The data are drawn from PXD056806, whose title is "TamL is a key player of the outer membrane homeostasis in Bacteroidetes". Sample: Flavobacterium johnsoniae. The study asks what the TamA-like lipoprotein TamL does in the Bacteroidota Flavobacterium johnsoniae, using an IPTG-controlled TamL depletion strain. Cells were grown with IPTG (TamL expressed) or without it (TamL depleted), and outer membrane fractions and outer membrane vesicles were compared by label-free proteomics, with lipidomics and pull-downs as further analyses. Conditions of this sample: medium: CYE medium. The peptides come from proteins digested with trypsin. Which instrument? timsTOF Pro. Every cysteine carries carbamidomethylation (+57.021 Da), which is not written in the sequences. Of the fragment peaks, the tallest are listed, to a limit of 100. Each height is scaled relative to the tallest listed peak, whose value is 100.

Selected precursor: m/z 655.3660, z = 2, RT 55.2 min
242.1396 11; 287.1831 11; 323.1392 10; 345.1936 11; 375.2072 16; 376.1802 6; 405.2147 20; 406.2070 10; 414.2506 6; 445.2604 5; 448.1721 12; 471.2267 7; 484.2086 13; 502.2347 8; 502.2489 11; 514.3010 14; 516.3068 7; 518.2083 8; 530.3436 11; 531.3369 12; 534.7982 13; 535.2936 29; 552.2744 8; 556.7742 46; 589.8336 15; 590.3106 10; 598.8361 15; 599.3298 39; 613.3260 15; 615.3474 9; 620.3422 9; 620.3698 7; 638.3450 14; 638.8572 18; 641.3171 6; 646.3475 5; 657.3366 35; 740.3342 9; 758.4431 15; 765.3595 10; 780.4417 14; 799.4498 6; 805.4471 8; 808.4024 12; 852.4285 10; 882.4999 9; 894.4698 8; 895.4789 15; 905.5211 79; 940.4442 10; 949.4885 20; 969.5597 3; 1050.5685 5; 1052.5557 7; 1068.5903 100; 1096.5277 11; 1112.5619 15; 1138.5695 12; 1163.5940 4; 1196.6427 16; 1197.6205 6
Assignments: 530.3436 y4 | 758.4431 y6 | 905.5211 y7 | 1068.5903 y8 | 534.7982 y8++ | 1196.6427 y9 | 598.8361 y9++ | 405.2147 b3 | 552.2744 b4 | 1050.5685 y8-H2O | 590.3106 y9-NH3++
Putative peptide: IQYFLDNLKR
Est. probability: 0.98
Not ruled out: none
Modifications: none; Elemental formula: C61H96N16O16; Theoretical neutral mass: 1308.7190 Da; Intensity explained: 32%; Cleavages seen: 5 of 9